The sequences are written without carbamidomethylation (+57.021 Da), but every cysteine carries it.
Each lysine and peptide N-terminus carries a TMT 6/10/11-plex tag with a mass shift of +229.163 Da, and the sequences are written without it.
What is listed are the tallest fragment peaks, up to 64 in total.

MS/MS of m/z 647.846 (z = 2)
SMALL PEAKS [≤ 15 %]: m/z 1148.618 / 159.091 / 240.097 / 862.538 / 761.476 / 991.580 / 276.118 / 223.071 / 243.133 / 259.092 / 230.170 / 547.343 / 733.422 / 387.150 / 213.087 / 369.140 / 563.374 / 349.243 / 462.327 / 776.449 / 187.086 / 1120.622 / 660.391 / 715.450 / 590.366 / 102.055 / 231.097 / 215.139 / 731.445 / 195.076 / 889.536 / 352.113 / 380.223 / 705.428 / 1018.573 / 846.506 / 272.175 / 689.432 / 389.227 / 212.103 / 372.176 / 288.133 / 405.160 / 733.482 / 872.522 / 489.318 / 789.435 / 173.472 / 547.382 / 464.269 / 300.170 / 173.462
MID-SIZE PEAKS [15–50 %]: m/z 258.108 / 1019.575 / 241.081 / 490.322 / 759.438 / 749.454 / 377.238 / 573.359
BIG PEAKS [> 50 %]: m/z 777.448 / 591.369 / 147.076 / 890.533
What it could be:
- FLTWLEEQ [secure]
Mods: only the fixed ones
Formula: C59[13C]4H92N11[15N]O17
Theoretical neutral mass: 1293.6808 Da
Intensity explained: 81%
Backbone bonds with an ion: 7 of 7
From protein: Cytochrome c oxidase subunit 2 (CTHT_m000310, G1DJA1)
Precursor neutral mass: 1293.677 Da
Order not fixed by the main ion series: none
Peak assignments: 777.448 (b4) | 591.369 (b3) | 147.076 (y1) | 890.533 (b5) | 258.108 (y2-H2O) | 1019.575 (b6) | 490.322 (b2) | 759.438 (b4-H2O) | 749.454 (a4) | 377.238 (b1) | 573.359 (b3-H2O) | 1148.618 (b7) | 159.091 (imm. W) | 862.538 (a5) | 991.580 (a6) | 276.118 (y2) | 243.133 (internal LE) | 259.092 (y2-NH3) | 230.170 (tag ion) | 387.150 (y3-H2O) | 563.374 (a3) | 349.243 (a1) | 462.327 (a2) | 1120.622 (a7) | 102.055 (imm. E) | 215.139 (internal LT) | 272.175 (internal WL-CO) | 372.176 (internal LEE) | 288.133 (internal TW) | 405.160 (y3) | 872.522 (b5-H2O) | 300.170 (internal WL)

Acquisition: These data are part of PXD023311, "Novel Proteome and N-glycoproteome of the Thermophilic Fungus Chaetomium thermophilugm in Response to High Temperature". The sample was prepared from Thermochaetoides thermophila. Sample details: strain: CGMCC 3.17990; material: mycelium; medium: CCM medium; time: 3 days growth; temperature: 30, 50 and 55 °C mixed in one TMT set; fraction: 1. Digestion of the proteins employed trypsin. Peptides were fragmented with HCD and the spectra were recorded on Q Exactive Plus.